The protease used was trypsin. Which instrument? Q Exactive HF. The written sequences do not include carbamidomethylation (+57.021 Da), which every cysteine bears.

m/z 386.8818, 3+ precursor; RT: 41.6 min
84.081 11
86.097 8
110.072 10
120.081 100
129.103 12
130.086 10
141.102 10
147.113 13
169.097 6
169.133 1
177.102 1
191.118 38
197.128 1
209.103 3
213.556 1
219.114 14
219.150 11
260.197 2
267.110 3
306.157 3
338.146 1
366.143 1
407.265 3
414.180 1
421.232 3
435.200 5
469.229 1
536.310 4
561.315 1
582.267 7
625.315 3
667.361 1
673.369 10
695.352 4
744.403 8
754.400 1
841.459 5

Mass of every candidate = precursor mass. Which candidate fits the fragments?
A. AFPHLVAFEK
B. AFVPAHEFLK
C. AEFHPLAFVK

Result: B, AFVPAHEFLK.

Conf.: 99%
Assignments: 84.081 (imm K-NH3); 86.097 (imm L/I); 110.072 (imm H); 120.081 (imm F); 129.103 (y1-H2O); 130.086 (y1-NH3); 141.102 (int. PA-CO); 147.113 (y1); 169.097 (int. PA); 169.133 (int. VP-CO); 191.118 (a2); 197.128 (int. VP); 209.103 (int. AH); 219.114 (b2); 260.197 (y2); 267.110 (int. HE); 306.157 (int. PAH); 338.146 (int. AHE); 407.265 (y3); 414.180 (int. HEF); 421.232 (y7++); 435.200 (int. PAHE); 536.310 (y4); 582.267 (int. PAHEF); 673.369 (y5); 695.352 (int. PAHEFL); 744.403 (y6); 841.459 (y7)